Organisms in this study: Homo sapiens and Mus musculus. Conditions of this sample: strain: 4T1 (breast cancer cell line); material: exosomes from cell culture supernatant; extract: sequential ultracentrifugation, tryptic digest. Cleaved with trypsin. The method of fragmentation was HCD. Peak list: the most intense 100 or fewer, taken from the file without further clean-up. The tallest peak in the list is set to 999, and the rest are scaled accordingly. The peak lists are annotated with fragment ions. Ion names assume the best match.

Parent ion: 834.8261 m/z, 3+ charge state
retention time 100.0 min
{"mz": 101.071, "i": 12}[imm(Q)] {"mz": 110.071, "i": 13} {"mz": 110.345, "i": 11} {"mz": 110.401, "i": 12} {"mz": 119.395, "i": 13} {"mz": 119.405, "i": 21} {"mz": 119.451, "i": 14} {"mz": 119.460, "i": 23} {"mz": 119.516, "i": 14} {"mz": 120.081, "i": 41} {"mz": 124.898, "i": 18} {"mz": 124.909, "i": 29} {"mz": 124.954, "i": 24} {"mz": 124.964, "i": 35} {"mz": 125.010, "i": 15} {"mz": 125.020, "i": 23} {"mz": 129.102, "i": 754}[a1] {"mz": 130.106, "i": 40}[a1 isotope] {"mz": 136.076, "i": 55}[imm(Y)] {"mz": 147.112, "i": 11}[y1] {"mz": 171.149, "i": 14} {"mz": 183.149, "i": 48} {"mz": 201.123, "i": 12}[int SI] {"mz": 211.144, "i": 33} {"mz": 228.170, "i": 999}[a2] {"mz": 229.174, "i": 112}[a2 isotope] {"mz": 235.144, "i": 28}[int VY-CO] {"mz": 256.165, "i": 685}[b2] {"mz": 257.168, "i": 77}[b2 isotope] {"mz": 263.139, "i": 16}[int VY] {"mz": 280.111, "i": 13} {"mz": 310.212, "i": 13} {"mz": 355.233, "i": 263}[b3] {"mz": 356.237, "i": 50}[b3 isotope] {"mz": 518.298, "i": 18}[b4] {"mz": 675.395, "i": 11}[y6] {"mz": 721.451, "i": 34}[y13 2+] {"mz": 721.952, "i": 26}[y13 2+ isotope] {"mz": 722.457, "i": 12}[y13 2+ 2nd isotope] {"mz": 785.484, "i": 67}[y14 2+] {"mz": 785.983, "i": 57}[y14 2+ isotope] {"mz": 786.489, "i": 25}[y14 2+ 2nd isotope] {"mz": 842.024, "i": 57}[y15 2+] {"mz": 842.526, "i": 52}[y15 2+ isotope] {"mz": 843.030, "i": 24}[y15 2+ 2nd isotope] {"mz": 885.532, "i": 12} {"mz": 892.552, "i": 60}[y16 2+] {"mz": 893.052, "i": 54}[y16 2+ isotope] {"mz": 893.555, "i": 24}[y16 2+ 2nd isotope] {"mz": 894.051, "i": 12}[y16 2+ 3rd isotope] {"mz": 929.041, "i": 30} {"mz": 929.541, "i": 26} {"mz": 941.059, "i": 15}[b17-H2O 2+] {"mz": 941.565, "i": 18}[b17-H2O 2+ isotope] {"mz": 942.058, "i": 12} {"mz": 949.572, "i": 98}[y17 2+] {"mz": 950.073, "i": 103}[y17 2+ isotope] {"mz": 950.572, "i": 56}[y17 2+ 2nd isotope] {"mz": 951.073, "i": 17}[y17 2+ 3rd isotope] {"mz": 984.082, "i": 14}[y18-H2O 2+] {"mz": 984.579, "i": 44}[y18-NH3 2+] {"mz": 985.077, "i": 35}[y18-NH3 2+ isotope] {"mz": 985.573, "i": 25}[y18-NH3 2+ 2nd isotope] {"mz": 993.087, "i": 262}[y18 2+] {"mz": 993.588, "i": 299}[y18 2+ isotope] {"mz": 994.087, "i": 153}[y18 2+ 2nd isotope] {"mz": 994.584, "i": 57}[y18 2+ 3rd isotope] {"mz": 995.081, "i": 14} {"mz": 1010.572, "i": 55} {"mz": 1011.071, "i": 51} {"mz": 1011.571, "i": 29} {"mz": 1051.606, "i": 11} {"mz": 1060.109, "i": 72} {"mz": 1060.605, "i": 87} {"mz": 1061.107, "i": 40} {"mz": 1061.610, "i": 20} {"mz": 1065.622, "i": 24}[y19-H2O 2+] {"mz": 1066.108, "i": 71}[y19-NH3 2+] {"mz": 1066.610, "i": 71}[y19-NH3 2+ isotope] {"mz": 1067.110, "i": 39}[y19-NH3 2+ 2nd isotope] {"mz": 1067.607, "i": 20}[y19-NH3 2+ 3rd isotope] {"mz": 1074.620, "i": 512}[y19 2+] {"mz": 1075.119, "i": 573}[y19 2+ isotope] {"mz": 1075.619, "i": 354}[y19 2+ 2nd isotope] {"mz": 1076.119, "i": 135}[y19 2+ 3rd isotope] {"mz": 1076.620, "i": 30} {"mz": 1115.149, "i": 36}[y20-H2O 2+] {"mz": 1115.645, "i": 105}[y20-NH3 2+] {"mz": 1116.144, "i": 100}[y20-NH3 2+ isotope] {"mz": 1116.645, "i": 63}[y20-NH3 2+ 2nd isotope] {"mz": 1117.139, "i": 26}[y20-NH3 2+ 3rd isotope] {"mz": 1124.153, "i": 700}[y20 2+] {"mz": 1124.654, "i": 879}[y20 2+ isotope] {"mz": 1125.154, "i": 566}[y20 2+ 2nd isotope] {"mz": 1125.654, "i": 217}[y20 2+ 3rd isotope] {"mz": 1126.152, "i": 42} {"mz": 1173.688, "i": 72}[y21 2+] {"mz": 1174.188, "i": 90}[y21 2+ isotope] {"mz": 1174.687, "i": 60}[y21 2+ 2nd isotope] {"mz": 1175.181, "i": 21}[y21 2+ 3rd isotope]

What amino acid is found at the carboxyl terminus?
Lysine (K).

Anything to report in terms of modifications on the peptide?
Yes, carbamidomethylation on the N-terminus.

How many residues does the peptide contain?
The peptide has 22 residues.

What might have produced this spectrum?
1) (cam)-VVVYSNTIQSIIAIIRAMGRLK	0.85

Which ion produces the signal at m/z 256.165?
What appears at m/z 256.165 is b2, namely the first 2 residues (VV), charge 1+.

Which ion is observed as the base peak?
The peak at m/z 228.170 is the ion a2, which here means the first 2 residues (VV), charge 1+, minus CO.